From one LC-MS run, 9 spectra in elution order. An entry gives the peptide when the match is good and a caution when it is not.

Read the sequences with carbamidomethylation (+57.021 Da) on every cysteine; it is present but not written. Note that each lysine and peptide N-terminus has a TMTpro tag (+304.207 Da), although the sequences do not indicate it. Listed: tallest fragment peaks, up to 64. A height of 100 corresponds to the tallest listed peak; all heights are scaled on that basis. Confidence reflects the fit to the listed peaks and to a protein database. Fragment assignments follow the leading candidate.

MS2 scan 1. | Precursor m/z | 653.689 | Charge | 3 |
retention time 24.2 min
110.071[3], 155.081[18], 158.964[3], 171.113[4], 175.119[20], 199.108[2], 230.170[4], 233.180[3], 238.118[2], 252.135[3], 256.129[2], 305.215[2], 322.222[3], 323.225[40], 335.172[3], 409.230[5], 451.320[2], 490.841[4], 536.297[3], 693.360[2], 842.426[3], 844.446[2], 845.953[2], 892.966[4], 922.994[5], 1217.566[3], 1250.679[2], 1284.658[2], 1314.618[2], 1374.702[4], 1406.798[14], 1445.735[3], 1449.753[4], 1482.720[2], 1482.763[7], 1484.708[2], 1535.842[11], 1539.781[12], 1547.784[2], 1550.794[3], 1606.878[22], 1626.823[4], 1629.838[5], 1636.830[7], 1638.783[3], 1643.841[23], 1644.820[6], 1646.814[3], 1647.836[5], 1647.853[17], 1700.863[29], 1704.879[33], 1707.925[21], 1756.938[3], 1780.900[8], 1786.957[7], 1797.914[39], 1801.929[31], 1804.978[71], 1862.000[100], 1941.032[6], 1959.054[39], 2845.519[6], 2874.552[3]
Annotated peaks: none made
Peptide call: none found

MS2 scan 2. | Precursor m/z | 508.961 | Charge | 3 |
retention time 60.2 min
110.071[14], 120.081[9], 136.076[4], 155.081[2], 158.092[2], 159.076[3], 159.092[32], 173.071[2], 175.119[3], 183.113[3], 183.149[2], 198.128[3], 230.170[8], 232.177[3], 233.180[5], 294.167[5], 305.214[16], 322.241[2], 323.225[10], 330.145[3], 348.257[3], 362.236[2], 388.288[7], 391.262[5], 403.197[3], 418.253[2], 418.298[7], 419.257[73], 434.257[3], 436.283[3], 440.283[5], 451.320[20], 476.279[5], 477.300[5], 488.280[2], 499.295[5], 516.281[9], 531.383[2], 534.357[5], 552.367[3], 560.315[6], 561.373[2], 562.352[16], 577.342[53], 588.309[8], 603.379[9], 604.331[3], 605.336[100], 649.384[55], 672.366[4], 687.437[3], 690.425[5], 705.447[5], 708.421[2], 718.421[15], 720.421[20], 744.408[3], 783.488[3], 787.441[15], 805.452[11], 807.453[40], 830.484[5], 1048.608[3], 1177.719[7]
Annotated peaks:
159.08	int SA
159.09	imm(W)
305.21	whole tag
391.26	a_1+
419.26	b_1+
451.32	y_1+
534.36	y_2-H2O+
552.37	y_2+
577.34	a_2+
588.31	b_2-NH3+
605.34	b_2+
649.38	y_3+
690.43	a_3+
718.42	b_3+
720.42	y_4+
787.44	b_4-H2O+
805.45	b_4+
807.45	y_5+
Peptide call: NWLSAD[-18.0106]TK
Reliability: 60%
Lower-ranked matches: NWLSADT[-18.0106]K, 30%

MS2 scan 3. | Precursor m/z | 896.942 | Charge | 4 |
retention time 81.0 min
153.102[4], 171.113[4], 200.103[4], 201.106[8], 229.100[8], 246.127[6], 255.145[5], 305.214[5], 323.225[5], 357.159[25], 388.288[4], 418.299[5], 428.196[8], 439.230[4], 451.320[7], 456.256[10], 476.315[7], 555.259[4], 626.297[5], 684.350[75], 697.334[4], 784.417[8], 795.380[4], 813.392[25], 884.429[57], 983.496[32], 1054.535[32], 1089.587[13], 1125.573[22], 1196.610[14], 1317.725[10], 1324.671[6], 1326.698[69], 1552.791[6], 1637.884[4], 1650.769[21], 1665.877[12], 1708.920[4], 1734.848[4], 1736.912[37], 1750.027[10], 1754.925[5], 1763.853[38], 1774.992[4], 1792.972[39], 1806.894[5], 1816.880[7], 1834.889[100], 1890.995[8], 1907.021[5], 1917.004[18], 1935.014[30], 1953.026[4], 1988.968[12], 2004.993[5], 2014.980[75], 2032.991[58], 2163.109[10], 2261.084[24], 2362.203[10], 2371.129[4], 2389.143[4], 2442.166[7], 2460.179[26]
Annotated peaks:
171.11	int AV
200.10	int QA
201.11	int PM-CO
229.10	int PM
255.15	y_2-NH3+
305.21	whole tag
357.16	int PMQ
418.30	b_1+
428.20	int PMQA
439.23	y_4-NH3+
456.26	y_4+
555.26	int PTPMQ
626.30	int PTPMQA
684.35	y_6+
795.38	y_7-H2O+
813.39	y_7+
884.43	y_8+
983.50	y_9+
1054.54	y_10+
1089.59	b_7+
1125.57	y_11+
1196.61	y_12+
1324.67	y_13+
1326.70	b_10-H3PO4+
1650.77	b_12+
1665.88	b_13-H3PO4+
1736.91	b_14-H3PO4+
1763.85	b_13+
1806.89	a_14+
1816.88	b_14-H2O+
1834.89	b_14+
2004.99	a_16+
2014.98	b_16-H2O+
2032.99	b_16+
2163.11	b_18-H3PO4+
2261.08	b_18+
2362.20	b_20-H3PO4+
2371.13	b_19-H2O+
2389.14	b_19+
2442.17	b_20-H2O+
2460.18	b_20+
Peptide call: LGAEEERPGT[+79.9663]PELAPTPMQAAAVAEPMPSPR
Reliability: 95%
Lower-ranked matches: n/a
Share of listed intensity explained: 81%
Cleavages seen: 15 of 30
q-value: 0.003
Order not fixed by the main ion series: G2-R7, P8-E12, P15-T16, P17-M18, P26-M27, P28-R31

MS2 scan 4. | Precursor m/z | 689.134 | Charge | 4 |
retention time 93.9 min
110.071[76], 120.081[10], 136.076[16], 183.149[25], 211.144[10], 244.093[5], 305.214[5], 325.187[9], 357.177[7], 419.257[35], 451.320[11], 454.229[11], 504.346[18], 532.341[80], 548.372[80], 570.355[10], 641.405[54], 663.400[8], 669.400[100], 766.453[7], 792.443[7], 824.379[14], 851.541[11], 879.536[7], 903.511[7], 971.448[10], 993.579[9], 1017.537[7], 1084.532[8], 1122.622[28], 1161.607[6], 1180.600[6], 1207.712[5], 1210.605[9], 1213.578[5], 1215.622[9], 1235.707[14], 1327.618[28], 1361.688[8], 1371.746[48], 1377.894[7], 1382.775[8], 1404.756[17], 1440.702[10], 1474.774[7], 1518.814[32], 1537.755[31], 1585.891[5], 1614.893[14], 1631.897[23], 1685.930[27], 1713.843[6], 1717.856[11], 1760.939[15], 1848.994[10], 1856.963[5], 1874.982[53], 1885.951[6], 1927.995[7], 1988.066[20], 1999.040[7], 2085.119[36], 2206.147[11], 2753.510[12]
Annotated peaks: none made
Peptide call: unidentified

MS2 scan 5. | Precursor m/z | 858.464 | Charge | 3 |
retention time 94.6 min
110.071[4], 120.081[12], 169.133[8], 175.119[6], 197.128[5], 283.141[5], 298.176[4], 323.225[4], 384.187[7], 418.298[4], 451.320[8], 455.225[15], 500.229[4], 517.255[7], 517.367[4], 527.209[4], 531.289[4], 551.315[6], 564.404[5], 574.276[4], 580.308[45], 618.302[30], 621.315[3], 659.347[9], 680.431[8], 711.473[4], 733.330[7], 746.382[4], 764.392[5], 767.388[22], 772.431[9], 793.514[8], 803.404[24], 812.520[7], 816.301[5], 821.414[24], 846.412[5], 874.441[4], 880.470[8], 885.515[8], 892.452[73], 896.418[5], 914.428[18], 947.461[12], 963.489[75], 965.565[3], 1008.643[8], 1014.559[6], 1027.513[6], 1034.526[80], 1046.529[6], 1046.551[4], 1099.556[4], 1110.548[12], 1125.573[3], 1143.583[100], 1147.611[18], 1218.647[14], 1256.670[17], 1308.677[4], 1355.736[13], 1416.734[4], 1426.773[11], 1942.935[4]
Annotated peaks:
169.13	int PV-CO
175.12	y_1+
197.13	int PV
298.18	int PVT
384.19	int PSGAA
455.23	int PSGAAA
500.23	y_4-NH3+
517.26	y_4+
580.31	b_3+
618.30	y_5+
659.35	b_4-H2O+
733.33	y_6+
746.38	b_5-H2O+
764.39	b_5+
803.40	b_6-H2O+
821.41	b_6+
846.41	y_7+
874.44	b_7-H2O+
892.45	b_7+
947.46	y_8+
963.49	b_8+
1034.53	b_9+
1046.53	y_9+
1125.57	y_10-H2O+
1143.58	y_10+
1147.61	b_10+
1218.65	b_11+
1256.67	y_11+
1355.74	y_12+
1426.77	y_13+
Peptide call: SGMPSGAAAIAVLPVTLDTPMNR
Reliability: 99%
Lower-ranked matches: n/a
Share of listed intensity explained: 74%
Cleavages seen: 17 of 22
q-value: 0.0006
Order not fixed by the main ion series: S1-M3, P4-S5, P20-N22

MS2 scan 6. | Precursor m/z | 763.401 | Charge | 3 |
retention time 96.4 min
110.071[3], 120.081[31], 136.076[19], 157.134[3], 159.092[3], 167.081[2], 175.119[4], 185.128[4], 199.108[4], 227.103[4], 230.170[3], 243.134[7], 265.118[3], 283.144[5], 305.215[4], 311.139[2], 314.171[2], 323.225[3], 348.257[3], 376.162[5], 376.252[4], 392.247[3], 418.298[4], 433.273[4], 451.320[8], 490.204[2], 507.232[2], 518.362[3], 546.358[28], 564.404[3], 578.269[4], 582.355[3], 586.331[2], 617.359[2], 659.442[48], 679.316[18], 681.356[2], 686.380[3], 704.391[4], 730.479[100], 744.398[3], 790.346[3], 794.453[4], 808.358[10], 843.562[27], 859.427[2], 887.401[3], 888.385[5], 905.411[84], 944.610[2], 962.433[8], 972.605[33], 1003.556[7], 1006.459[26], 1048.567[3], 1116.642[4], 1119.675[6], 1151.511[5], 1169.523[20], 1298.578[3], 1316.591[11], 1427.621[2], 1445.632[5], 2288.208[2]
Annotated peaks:
120.08	imm(F)
136.08	imm(Y)
157.13	int LA-CO
159.09	imm(W)
175.12	y_1+
185.13	int LA
199.11	int TP
227.10	int PE
243.13	int LE
265.12	int YT
283.14	int FY-CO
305.22	whole tag
311.14	int FY
314.17	int ALE
348.26	a_1+
376.16	y_2-NH3+
376.25	b_1+
433.27	b_2+
490.20	y_3-NH3+
507.23	y_3+
518.36	a_3+
546.36	b_3+
578.27	y_4+
659.44	b_4+
679.32	y_5+
730.48	b_5+
790.35	y_6-H2O+
808.36	y_6+
843.56	b_6+
887.40	y_7-H2O+
888.39	y_7-NH3+
905.41	y_7+
944.61	a_7+
972.61	b_7+
1006.46	y_8+
1119.68	b_8+
1151.51	y_9-H2O+
1169.52	y_9+
1298.58	y_10-H2O+
1316.59	y_10+
1427.62	y_11-H2O+
1445.63	y_11+
Peptide call: AGLLALEFYTPETANW[+31.9898]R
Reliability: 90%
Lower-ranked matches: n/a
Share of listed intensity explained: 88%
Cleavages seen: 15 of 16
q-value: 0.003
Order not fixed by the main ion series: N15-W16

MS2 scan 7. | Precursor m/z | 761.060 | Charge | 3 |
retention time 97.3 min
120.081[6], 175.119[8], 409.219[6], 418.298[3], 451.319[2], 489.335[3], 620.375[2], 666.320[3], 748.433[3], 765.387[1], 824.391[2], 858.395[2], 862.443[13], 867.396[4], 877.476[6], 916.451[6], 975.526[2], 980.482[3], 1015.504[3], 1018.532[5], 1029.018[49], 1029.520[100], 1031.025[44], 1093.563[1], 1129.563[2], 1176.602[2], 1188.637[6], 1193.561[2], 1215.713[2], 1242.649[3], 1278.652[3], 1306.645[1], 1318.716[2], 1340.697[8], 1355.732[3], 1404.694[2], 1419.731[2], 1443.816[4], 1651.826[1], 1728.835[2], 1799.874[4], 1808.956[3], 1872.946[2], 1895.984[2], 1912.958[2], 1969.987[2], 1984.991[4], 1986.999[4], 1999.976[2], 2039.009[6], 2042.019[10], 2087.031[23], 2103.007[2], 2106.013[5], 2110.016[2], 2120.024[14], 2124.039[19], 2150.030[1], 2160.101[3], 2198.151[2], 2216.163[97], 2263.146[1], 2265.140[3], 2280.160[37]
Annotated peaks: none made
Peptide call: no confident match

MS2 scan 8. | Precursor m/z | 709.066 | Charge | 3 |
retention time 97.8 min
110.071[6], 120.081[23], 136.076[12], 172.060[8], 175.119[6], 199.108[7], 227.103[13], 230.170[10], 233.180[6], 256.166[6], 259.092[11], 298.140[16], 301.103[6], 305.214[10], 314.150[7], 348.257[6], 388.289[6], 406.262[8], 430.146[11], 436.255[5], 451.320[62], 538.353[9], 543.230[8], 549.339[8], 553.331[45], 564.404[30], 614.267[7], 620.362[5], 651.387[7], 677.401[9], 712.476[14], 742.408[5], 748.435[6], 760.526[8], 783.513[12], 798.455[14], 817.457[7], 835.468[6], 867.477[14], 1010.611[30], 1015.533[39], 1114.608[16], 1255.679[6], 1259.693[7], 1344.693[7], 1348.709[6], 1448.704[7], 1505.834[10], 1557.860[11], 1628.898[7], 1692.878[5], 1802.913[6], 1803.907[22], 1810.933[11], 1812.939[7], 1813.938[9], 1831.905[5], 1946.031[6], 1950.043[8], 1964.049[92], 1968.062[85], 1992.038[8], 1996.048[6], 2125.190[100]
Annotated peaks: none made
Peptide call: no peptide assigned

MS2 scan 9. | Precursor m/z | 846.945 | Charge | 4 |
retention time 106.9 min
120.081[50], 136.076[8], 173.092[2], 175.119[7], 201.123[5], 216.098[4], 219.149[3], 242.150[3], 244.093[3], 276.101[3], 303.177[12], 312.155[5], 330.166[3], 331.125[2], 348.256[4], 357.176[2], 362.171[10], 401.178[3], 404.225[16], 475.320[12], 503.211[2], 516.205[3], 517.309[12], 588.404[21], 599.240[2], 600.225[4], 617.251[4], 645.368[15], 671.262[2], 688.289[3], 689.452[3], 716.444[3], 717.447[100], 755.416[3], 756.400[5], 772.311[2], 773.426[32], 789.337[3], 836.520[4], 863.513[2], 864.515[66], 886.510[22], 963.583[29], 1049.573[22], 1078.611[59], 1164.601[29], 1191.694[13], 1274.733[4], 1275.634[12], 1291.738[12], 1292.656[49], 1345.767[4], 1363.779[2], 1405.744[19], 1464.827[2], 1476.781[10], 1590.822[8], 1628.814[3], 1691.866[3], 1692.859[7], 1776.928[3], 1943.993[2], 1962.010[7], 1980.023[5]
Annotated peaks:
120.08	imm(F)
136.08	imm(Y)
173.09	int TA
175.12	y_1+
216.10	int TN
242.15	int IQ
244.09	int QD
303.18	y_3+
312.16	int DIT-H2O
330.17	int DIT
331.13	int TNN[+0.9840]
357.18	int IQD
362.17	int FVD
404.23	y_4+
475.32	b_2+
517.31	y_5+
588.40	b_3+
645.37	y_6+
689.45	a_4+
717.45	b_4+
755.42	y_7-H2O+
756.40	y_7-NH3+
773.43	y_7+
836.52	a_5+
864.52	b_5+
886.51	y_8+
963.58	b_6+
1049.57	y_9+
1078.61	b_7+
1164.60	y_10+
1191.69	b_8+
1274.73	b_9-H2O+
1275.63	y_11-NH3+
1292.66	y_11+
1345.77	b_10-H2O+
1363.78	b_10+
1405.74	y_12+
1464.83	b_11+
1476.78	y_13+
1590.82	y_14+
1691.87	y_15+
1776.93	b_14-H2O+
1962.01	b_16-H2O+
1980.02	b_16+
Peptide call: GLLEFVDITATNN[+0.9840]TNAIQDYLQQLTGAR
Reliability: 45%
Lower-ranked matches: GLLEFVDITATN[+0.9840]NTNAIQDYLQQLTGAR, 40%; GLLEFVDITATNNTN[+0.9840]AIQDYLQQLTGAR, 5%

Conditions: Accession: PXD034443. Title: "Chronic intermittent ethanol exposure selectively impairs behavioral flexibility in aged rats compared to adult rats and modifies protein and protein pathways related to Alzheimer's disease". Sample: Rattus norvegicus. Sample conditions: material: hippocampus; time: aged (70 weeks old at start); tmt mix: ethanol gavage and water gavage rats; fraction: 11. Protein digestion was performed with trypsin. Acquisition was done on Q Exactive HF.